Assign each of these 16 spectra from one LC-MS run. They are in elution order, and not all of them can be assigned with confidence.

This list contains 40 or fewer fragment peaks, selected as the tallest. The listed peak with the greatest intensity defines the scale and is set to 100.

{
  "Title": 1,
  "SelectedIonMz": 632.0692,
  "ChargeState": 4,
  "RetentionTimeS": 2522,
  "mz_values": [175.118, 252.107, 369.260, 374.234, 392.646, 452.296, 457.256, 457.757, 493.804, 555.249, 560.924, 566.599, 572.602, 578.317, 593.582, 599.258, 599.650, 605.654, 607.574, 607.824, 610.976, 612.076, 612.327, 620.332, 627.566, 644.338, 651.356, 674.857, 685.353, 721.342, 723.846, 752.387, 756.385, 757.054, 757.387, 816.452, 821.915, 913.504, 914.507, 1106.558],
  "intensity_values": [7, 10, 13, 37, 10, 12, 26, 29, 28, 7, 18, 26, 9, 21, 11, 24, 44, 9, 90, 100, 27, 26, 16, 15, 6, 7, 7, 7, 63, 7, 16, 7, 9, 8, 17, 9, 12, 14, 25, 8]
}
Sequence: (+304.21)-S(+79.97)PGTRPEDEADGK(+304.21)PPQR
Confidence in the match: 60%
Annotated peaks: [(175.118, "y1 +R"), (493.804, "y6(2+)"), (651.356, "y9(2+) +EAD"), (821.915, "y12(2+) +PED"), (685.353, "y16(3+)"), (578.317, "y8-NH3(2+)"), (721.342, "b11-H3PO4(2+)"), (607.574, "precursor-H3PO4(4+)"), (627.566, "precursor-H2O(4+)"), (607.824, "precursor-H3PO4(4+) iso1")]

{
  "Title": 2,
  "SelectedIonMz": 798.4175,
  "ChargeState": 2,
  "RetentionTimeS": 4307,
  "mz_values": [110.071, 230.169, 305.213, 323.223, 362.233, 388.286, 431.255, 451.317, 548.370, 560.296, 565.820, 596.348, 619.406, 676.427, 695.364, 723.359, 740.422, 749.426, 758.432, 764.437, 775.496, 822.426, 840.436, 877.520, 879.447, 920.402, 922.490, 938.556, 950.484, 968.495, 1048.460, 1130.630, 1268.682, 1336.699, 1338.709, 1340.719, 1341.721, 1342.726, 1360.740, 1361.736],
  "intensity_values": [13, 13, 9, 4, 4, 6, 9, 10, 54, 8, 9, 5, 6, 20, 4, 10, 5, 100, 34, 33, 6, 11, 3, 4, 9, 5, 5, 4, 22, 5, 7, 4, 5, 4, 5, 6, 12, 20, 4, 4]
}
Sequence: (+304.21)-GS(+79.97)EYVGAPK(+304.21)
Confidence in the match: 98%
Annotated peaks: [(451.317, "y1 +K(+304.21)"), (548.370, "y2 +P"), (619.406, "y3 +A"), (676.427, "y4 +G"), (775.496, "y5 +V"), (938.556, "y6 +Y"), (362.233, "b1 +(+304.21)-G"), (920.402, "b5"), (1048.460, "b7 +GA"), (431.255, "b2-H3PO4"), (560.296, "b3-H3PO4"), (723.359, "b4-H3PO4"), (822.426, "b5-H3PO4"), (879.447, "b6-H3PO4"), (950.484, "b7-H3PO4"), (749.426, "precursor-H3PO4(2+)"), (305.213, "intact tag")]

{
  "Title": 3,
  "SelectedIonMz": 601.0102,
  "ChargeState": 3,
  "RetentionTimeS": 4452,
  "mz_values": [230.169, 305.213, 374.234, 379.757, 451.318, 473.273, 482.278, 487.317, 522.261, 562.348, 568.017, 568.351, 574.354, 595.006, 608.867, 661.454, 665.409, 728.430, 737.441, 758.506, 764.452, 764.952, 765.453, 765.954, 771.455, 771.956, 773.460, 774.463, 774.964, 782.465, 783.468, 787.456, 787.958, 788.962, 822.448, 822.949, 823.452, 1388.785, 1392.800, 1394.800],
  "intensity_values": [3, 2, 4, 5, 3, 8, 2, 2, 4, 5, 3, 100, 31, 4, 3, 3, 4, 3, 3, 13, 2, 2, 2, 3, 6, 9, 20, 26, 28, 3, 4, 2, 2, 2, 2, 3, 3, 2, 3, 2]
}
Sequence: (+304.21)-S(+79.97)ISASGRPPLK(+304.21)
Confidence in the match: 98%
Annotated peaks: [(451.318, "y1 +K(+304.21)"), (661.454, "y3 +PL"), (758.506, "y4 +P"), (379.757, "y4(2+)"), (608.867, "y9(2+)"), (665.409, "y10(2+) +I"), (522.261, "b7(2+)"), (487.317, "b2-H3PO4"), (574.354, "b3-H3PO4"), (473.273, "b7-H3PO4(2+)"), (568.351, "precursor-H3PO4(3+)"), (595.006, "precursor-H2O(3+)"), (305.213, "intact tag")]

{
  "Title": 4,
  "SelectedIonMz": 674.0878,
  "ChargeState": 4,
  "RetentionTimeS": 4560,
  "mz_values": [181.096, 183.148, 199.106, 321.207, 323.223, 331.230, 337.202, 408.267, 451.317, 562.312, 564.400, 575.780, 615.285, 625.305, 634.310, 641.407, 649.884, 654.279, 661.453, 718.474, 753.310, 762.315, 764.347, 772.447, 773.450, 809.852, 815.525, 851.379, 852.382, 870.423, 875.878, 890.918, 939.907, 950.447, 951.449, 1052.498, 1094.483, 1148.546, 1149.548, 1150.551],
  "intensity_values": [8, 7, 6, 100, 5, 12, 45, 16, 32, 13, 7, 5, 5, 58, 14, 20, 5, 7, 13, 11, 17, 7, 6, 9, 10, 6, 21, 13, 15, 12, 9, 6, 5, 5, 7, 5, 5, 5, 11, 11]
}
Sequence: (+304.21)-YRSQS(+79.97)GEDESLNQPGPIK(+304.21)
Confidence in the match: 35%
Lower-ranked matches: (+304.21)-Y(+79.97)RSQSGEDESLNQPGPIK(+304.21) [35%]; (+304.21)-YRS(+79.97)QSGEDESLNQPGPIK(+304.21) [15%]; (+304.21)-YRSQSGEDES(+79.97)LNQPGPIK(+304.21) [5%]
Annotated peaks for the first candidate: [(451.317, "y1 +K(+304.21)"), (564.400, "y2 +I"), (661.453, "y3 +P"), (331.230, "y3(2+)"), (718.474, "y4 +G"), (815.525, "y5 +P"), (408.267, "y5(2+)"), (654.279, "b8(2+)"), (762.315, "b10(2+) +ES"), (875.878, "b12(2+) +LN"), (939.907, "b13(2+) +Q"), (753.310, "b10-H2O(2+)"), (809.852, "b11-H2O(2+)"), (890.918, "b13-H3PO4(2+)")]

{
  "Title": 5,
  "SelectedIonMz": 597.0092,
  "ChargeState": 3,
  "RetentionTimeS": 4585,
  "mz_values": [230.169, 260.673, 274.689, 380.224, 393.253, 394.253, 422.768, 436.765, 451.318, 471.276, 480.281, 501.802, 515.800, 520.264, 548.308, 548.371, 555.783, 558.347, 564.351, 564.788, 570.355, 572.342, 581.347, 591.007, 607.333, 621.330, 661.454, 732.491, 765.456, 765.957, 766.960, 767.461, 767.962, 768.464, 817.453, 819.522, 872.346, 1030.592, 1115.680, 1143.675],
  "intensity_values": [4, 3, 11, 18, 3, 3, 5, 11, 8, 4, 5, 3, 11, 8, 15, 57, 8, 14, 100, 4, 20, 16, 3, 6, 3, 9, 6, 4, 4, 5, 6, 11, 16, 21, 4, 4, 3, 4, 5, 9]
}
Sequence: (+304.21)-RTQS(+79.97)LSALPK(+304.21)
Confidence in the match: 55%
Lower-ranked matches: (+304.21)-RT(+79.97)QSLSALPK(+304.21) [5%]
Annotated peaks for the first candidate: [(451.318, "y1 +K(+304.21)"), (548.371, "y2 +P"), (274.689, "y2(2+)"), (661.454, "y3 +L"), (732.491, "y4 +A"), (819.522, "y5 +S"), (564.788, "b7(2+)"), (621.330, "b8(2+) +L"), (380.224, "b4-H3PO4(2+)"), (436.765, "b5-H3PO4(2+)"), (480.281, "b6-H3PO4(2+)"), (520.264, "b6-H2O(2+)"), (1030.592, "b7-H3PO4"), (515.800, "b7-H3PO4(2+)"), (555.783, "b7-H2O(2+)"), (1143.675, "b8-H3PO4"), (572.342, "b8-H3PO4(2+)"), (564.351, "precursor-H3PO4(3+)"), (591.007, "precursor-H2O(3+)")]

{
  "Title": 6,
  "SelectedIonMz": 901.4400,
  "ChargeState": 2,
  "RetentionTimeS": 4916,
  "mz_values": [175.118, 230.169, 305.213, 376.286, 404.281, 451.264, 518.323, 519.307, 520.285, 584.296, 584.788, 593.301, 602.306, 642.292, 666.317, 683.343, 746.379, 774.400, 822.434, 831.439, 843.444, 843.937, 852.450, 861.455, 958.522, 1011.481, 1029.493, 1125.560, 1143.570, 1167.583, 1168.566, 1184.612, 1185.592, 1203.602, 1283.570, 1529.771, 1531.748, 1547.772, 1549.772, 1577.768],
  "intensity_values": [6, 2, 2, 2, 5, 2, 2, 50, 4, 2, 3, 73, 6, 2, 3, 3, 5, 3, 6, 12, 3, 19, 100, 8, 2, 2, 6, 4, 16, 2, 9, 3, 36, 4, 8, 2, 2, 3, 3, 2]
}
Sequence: (+304.21)-VDPGERPES(+79.97)YLR
Confidence in the match: 99%
Annotated peaks: [(175.118, "y1 +R"), (451.264, "y3 +YL"), (1283.570, "y10"), (642.292, "y10(2+)"), (404.281, "b1 +(+304.21)-V"), (519.307, "b2 +D"), (958.522, "b6"), (1184.612, "b8 +PE"), (520.285, "y4-H3PO4"), (746.379, "y6-H3PO4"), (1185.592, "y10-H3PO4"), (593.301, "y10-H3PO4(2+)"), (1167.583, "b8-NH3"), (584.296, "b8-NH3(2+)"), (1529.771, "b11-H3PO4"), (376.286, "a1"), (852.450, "precursor-H3PO4(2+)"), (666.317, "internal PGERPE"), (305.213, "intact tag")]

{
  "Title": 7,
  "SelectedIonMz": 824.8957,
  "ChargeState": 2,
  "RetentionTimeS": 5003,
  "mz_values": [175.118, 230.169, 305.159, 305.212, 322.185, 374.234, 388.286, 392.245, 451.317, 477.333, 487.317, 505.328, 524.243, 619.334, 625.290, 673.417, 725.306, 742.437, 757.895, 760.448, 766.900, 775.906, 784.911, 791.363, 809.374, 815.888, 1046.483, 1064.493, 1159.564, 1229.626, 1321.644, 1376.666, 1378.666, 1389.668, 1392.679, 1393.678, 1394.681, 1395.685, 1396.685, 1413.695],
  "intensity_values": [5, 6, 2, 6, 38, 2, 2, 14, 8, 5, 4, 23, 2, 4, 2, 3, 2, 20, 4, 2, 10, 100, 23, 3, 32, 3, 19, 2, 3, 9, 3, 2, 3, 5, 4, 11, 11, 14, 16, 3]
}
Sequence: (+304.21)-SLPAS(+79.97)PSTSDFR
Confidence in the match: 95%
Annotated peaks: [(175.118, "y1 +R"), (322.185, "y2 +F"), (524.243, "y4 +SD"), (625.290, "y5 +T"), (809.374, "y7 +PS"), (392.245, "b1 +(+304.21)-S"), (505.328, "b2 +L"), (673.417, "b4 +PA"), (305.159, "y2-NH3"), (791.363, "y7-H2O"), (1046.483, "y10-H3PO4"), (1159.564, "y11-H3PO4"), (487.317, "b2-H2O"), (742.437, "b5-H3PO4"), (1229.626, "b10-H3PO4"), (477.333, "a2"), (775.906, "precursor-H3PO4(2+)"), (815.888, "precursor-H2O(2+)"), (305.212, "intact tag")]

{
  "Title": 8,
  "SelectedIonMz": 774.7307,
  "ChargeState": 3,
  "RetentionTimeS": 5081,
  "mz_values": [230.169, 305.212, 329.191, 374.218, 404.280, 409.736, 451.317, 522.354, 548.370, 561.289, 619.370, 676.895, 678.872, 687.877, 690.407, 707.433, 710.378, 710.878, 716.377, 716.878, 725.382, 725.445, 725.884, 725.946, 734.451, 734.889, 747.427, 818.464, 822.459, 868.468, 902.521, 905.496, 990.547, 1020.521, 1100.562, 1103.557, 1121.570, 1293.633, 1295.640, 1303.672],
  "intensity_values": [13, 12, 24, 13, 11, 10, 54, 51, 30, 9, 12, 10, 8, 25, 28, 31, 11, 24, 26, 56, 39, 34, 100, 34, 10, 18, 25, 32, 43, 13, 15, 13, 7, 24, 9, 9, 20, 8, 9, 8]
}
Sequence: (+304.21)-VNTAGASDTLS(+79.97)VN(+0.98)GQAK(+304.21)
Confidence in the match: 90%
Annotated peaks: [(451.317, "y1 +K(+304.21)"), (522.354, "y2 +A"), (707.433, "y4 +GQ"), (822.459, "y5 +N(+0.98)"), (404.280, "b1 +(+304.21)-V"), (619.370, "b3 +NT"), (690.407, "b4 +A"), (747.427, "b5 +G"), (818.464, "b6 +A"), (905.496, "b7 +S"), (1020.521, "b8 +D"), (1121.570, "b9 +T"), (990.547, "y7-H3PO4"), (1103.557, "b9-H2O"), (1303.672, "b11-H3PO4"), (305.212, "intact tag")]

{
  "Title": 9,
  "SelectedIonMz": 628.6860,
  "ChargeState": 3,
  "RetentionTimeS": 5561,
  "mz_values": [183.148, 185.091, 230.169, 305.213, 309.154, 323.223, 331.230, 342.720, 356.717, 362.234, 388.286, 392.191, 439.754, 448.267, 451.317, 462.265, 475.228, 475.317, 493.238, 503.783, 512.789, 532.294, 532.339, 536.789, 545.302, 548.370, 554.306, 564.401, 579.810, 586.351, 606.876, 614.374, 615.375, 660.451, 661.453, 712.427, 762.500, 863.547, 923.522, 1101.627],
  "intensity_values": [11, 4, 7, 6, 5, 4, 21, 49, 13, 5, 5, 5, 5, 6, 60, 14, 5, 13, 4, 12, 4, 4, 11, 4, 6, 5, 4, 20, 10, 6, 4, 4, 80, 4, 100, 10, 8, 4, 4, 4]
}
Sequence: (+304.21)-GIGT(+79.97)PPNTTPIK(+304.21)
Confidence in the match: 99%
Annotated peaks: [(451.317, "y1 +K(+304.21)"), (564.401, "y2 +I"), (661.453, "y3 +P"), (331.230, "y3(2+)"), (762.500, "y4 +T"), (863.547, "y5 +T"), (586.351, "y8(2+) +PPN"), (362.234, "b1 +(+304.21)-G"), (475.317, "b2 +I"), (532.339, "b3 +G"), (615.375, "b4-H3PO4"), (712.427, "b5-H3PO4"), (923.522, "b7-H3PO4"), (309.154, "internal PPN"), (305.213, "intact tag")]

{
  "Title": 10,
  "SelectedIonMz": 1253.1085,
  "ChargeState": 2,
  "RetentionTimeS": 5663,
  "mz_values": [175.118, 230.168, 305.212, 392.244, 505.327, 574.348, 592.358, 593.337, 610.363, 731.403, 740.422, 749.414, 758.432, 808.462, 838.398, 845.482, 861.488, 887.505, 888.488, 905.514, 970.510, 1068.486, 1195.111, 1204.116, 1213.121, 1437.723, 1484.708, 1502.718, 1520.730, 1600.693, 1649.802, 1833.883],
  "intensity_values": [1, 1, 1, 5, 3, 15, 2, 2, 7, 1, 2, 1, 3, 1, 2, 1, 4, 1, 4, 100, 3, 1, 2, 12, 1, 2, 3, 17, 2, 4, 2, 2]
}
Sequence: (+304.21)-SLS(+79.97)PSPDSSTAADPPTPPQLR
Confidence in the match: 85%
Annotated peaks: [(175.118, "y1 +R"), (610.363, "y5"), (808.462, "y7 +PT"), (905.514, "y8 +P"), (1437.723, "y14"), (1649.802, "y16 +PD"), (1833.883, "y18 +PS"), (392.244, "b1 +(+304.21)-S"), (505.327, "b2 +L"), (1068.486, "b7"), (1600.693, "b13"), (593.337, "y5-NH3"), (887.505, "y8-H2O"), (888.488, "y8-NH3"), (574.348, "b3-H3PO4"), (758.432, "b5-H3PO4"), (838.398, "b5-H2O"), (970.510, "b7-H3PO4"), (1502.718, "b13-H3PO4"), (1204.116, "precursor-H3PO4(2+)"), (305.212, "intact tag")]

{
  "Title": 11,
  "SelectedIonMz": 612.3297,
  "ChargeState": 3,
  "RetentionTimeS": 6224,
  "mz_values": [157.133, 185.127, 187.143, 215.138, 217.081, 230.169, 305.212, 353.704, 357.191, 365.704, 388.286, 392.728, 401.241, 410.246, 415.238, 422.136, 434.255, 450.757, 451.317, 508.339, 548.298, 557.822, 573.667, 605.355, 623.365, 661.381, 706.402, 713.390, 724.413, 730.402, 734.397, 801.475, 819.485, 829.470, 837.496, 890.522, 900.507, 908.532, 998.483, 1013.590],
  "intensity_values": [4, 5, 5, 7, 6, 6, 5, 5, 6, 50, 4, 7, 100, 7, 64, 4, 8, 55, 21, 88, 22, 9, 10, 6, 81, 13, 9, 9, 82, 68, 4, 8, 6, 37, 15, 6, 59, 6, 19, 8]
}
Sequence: (+304.21)-ENIS(+79.97)VALTDGK(+304.21)
Confidence in the match: 99%
Annotated peaks: [(451.317, "y1 +K(+304.21)"), (508.339, "y2 +G"), (623.365, "y3 +D"), (724.413, "y4 +T"), (837.496, "y5 +L"), (908.532, "y6 +A"), (434.255, "b1 +(+304.21)-E"), (548.298, "b2 +N"), (661.381, "b3 +I"), (998.483, "b6 +S(+79.97)VA"), (605.355, "y3-H2O"), (706.402, "y4-H2O"), (353.704, "y4-H2O(2+)"), (819.485, "y5-H2O"), (410.246, "y5-H2O(2+)"), (890.522, "y6-H2O"), (730.402, "b4-H3PO4"), (829.470, "b5-H3PO4"), (900.507, "b6-H3PO4"), (1013.590, "b7-H3PO4"), (157.133, "internal AL-CO"), (185.127, "internal AL"), (187.143, "internal LT-CO"), (215.138, "internal LT"), (217.081, "internal TD"), (305.212, "intact tag")]

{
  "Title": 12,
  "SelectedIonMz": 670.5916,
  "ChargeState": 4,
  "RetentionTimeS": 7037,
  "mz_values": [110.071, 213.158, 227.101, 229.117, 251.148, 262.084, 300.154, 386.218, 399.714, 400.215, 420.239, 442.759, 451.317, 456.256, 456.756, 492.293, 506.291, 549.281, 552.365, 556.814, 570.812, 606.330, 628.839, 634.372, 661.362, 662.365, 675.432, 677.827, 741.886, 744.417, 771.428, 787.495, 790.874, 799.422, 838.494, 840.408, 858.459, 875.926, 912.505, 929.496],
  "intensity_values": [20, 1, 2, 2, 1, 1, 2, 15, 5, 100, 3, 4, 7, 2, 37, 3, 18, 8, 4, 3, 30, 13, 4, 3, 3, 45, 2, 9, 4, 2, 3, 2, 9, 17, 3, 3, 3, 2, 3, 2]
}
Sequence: (+304.21)-GGSPPWAANSQPQPPRES(+79.97)K(+304.21)
Confidence in the match: 45%
Annotated peaks: [(451.317, "y1 +K(+304.21)"), (549.281, "y6(2+)"), (506.291, "b3 +(+304.21)-GGS")]

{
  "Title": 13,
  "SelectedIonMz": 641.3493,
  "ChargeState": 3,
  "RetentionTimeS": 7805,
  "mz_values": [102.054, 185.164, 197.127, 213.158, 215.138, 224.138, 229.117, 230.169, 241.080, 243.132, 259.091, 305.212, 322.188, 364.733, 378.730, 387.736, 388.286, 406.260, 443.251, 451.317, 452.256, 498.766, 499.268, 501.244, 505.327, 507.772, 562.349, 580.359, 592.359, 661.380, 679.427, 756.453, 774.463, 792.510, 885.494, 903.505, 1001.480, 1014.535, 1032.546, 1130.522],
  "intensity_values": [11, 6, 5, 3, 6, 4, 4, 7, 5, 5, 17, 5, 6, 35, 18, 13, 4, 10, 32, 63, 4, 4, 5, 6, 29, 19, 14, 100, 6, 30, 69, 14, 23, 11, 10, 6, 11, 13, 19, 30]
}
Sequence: (+304.21)-TVSS(+79.97)LEEIVEK(+304.21)
Confidence in the match: 98%
Annotated peaks: [(451.317, "y1 +K(+304.21)"), (580.359, "y2 +E"), (679.427, "y3 +V"), (792.510, "y4 +I"), (406.260, "b1 +(+304.21)-T"), (505.327, "b2 +V"), (592.359, "b3 +S"), (1001.480, "b6 +S(+79.97)LE"), (1130.522, "b7 +E"), (562.349, "y2-H2O"), (661.380, "b4-H3PO4"), (774.463, "b5-H3PO4"), (903.505, "b6-H3PO4"), (1032.546, "b7-H3PO4"), (185.164, "internal IV-CO"), (213.158, "internal IV"), (215.138, "internal LE-CO"), (229.117, "internal VE"), (241.080, "internal EE-H2O"), (243.132, "internal LE"), (259.091, "internal EE"), (102.054, "E immonium"), (305.212, "intact tag")]

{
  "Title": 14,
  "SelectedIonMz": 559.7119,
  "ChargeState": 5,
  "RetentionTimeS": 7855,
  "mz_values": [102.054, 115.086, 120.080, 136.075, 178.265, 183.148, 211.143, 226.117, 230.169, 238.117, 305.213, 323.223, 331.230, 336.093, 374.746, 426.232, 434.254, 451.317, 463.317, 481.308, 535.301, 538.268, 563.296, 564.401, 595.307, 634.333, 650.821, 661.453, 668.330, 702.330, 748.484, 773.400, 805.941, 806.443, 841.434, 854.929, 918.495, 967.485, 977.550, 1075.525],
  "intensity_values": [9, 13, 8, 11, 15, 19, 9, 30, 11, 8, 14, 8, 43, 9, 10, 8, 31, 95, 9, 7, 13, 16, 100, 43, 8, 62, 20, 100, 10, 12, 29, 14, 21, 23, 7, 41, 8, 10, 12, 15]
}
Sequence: (+304.21)-EEAPAS(+79.97)PLRPLYPQISPLK(+304.21)
Confidence in the match: 95%
Annotated peaks: [(451.317, "y1 +K(+304.21)"), (564.401, "y2 +L"), (661.453, "y3 +P"), (331.230, "y3(2+)"), (748.484, "y4 +S"), (374.746, "y4(2+)"), (434.254, "b1 +(+304.21)-E"), (563.296, "b2 +E"), (634.333, "b3 +A"), (668.330, "b9(2+)"), (773.400, "b11(2+) +PL"), (854.929, "b12(2+) +Y"), (967.485, "b14(2+) +PQ"), (805.941, "b12-H3PO4(2+)"), (918.495, "b14-H3PO4(2+)"), (535.301, "a2"), (183.148, "internal PL-CO"), (211.143, "internal PL"), (226.117, "internal PQ"), (336.093, "internal PAS(+79.97)"), (426.232, "internal PQIS"), (702.330, "internal PAS(+79.97)PLR"), (102.054, "E immonium"), (136.075, "Y immonium"), (305.213, "intact tag"), (806.443, "b12-H3PO4(2+) iso1")]

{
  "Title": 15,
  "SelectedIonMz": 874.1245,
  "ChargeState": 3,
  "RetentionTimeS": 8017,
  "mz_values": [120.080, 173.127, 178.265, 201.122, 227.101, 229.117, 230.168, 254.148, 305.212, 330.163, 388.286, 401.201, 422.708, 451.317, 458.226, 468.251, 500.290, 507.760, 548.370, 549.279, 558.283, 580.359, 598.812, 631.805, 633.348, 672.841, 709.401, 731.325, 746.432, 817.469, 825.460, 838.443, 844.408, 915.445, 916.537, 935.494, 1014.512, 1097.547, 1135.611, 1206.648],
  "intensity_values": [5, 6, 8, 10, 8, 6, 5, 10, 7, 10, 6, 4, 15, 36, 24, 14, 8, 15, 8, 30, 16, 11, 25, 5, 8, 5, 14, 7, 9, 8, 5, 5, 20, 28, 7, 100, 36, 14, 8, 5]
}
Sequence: (+304.21)-TS(+79.97)SALAVTVEAASLPEEEK(+304.21)
Confidence in the match: 45%
Lower-ranked matches: (+304.21)-TSS(+79.97)ALAVTVEAASLPEEEK(+304.21) [35%]; (+304.21)-T(+79.97)SSALAVTVEAASLPEEEK(+304.21) [15%]
Annotated peaks for the first candidate: [(451.317, "y1 +K(+304.21)"), (580.359, "y2 +E"), (709.401, "y3 +E"), (838.443, "y4 +E"), (935.494, "y5 +P"), (468.251, "y5(2+)"), (1135.611, "y7 +SL"), (1206.648, "y8 +A"), (731.325, "b4"), (844.408, "b5 +L"), (915.445, "b6 +A"), (1014.512, "b7 +V"), (633.348, "b4-H3PO4"), (746.432, "b5-H3PO4"), (817.469, "b6-H3PO4"), (916.537, "b7-H3PO4"), (1097.547, "b8-H2O"), (173.127, "internal VT-CO"), (201.122, "internal VT"), (227.101, "internal PE"), (229.117, "internal VE"), (330.163, "internal TVE"), (401.201, "internal TVEA"), (305.212, "intact tag")]

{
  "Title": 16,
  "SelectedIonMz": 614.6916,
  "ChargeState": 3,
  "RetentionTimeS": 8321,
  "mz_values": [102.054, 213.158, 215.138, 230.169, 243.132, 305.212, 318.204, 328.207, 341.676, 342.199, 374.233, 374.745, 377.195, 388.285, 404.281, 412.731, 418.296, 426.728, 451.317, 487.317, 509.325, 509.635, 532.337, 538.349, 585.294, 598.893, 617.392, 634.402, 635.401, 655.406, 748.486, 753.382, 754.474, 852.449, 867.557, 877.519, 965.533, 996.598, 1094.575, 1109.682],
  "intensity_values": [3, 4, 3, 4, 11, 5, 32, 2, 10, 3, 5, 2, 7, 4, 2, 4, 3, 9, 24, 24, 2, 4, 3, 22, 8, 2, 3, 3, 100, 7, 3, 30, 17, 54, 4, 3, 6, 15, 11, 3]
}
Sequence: (+304.21)-S(+79.97)IPAVLEIPSK(+304.21)
Confidence in the match: 99%
Annotated peaks: [(451.317, "y1 +K(+304.21)"), (538.349, "y2 +S"), (635.401, "y3 +P"), (318.204, "y3(2+)"), (748.486, "y4 +I"), (374.745, "y4(2+)"), (877.519, "y5 +E"), (585.294, "b2 +(+304.21)-S(+79.97)I"), (753.382, "b4 +PA"), (852.449, "b5 +V"), (965.533, "b6 +L"), (1094.575, "b7 +E"), (617.392, "y3-H2O"), (487.317, "b2-H3PO4"), (655.406, "b4-H3PO4"), (754.474, "b5-H3PO4"), (867.557, "b6-H3PO4"), (996.598, "b7-H3PO4"), (1109.682, "b8-H3PO4"), (213.158, "internal VL"), (215.138, "internal LE-CO"), (243.132, "internal LE"), (342.199, "internal VLE"), (102.054, "E immonium"), (305.212, "intact tag")]

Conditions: Recorded for this sample: fraction: 5. The enzyme used for digestion was trypsin. For these spectra the fragmentation method was HCD.